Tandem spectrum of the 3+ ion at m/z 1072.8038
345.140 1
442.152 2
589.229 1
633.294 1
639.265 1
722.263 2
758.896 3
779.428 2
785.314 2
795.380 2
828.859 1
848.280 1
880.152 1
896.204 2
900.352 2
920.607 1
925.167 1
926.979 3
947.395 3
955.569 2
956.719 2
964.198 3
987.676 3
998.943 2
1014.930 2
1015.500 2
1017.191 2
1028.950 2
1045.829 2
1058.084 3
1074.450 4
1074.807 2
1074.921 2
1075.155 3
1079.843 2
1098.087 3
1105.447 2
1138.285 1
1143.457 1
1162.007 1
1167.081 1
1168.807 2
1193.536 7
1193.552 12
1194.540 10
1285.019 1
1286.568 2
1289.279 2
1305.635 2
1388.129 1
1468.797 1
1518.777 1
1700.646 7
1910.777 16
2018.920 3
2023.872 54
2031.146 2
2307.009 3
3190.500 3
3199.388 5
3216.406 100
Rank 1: NPDDDAHGPWC(+57.02)YTGNPLIPWDYC(+57.02)PISR, 90%
Mods: carbamidomethylation on C11 and carbamidomethylation on C23
Chemical formula: C143H198N38O44S2
Precursor mass error: +0.9 ppm
Matched intensity: 64%
Backbone bonds with an ion: 7 of 26
Protein: Hepatocyte growth factor (HGF, P14210)
Residues: 442-468
Organism: Homo sapiens
Measured neutral mass: 3215.390 Da
Labelled peaks: 3216.41: precursor, 2023.87: b18, 1910.78: b17, 1700.65: b15, 1193.54: y9, 758.90: y12^2, 947.40: b17-NH3^2, 2307.01: b20, 795.38: y6, 1105.45: b10, 1286.57: y21-NH3^2, 442.15: b4, 722.26: internal-PWDYC(+57.02), 1388.13: y23^2

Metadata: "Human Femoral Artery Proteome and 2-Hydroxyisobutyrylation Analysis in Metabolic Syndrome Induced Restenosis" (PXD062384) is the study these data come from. Sample species: Homo sapiens. enzyme=trypsin. Instrument used: timsTOF Pro. These are deconvoluted peaks, so an ion of higher charge, the precursor included, can appear at its 1+ m/z.